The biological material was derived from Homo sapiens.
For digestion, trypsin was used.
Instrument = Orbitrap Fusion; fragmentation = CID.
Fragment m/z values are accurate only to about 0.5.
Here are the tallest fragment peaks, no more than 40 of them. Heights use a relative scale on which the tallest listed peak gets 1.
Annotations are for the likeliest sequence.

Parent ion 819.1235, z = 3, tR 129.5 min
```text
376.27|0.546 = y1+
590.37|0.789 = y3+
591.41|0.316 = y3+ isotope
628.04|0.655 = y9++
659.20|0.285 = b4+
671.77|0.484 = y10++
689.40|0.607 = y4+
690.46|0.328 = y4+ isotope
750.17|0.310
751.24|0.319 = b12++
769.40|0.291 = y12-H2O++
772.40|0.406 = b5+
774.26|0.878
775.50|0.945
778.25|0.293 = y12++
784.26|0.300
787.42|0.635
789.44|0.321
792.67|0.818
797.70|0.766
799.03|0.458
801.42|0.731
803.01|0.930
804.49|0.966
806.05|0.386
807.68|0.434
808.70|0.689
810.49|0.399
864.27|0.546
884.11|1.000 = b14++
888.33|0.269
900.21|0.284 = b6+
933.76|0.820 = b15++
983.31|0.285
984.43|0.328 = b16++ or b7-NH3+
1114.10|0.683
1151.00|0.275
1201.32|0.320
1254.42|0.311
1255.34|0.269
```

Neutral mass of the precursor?
Taking the proton mass 1.00728 off the m/z and then multiplying by 3 gives 2454.349 Da.

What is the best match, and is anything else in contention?
[TMT6plex]-NDSLLQTLSPDSEHVTLK[TMT6plex], probability 0.99

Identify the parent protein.
A-kinase anchor protein 9 (AKAP9, Q99996), residues 3682 to 3699.

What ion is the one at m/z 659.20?
mz=659.20; ion=b4+; description=the first 4 residues (NDSL), charge 1+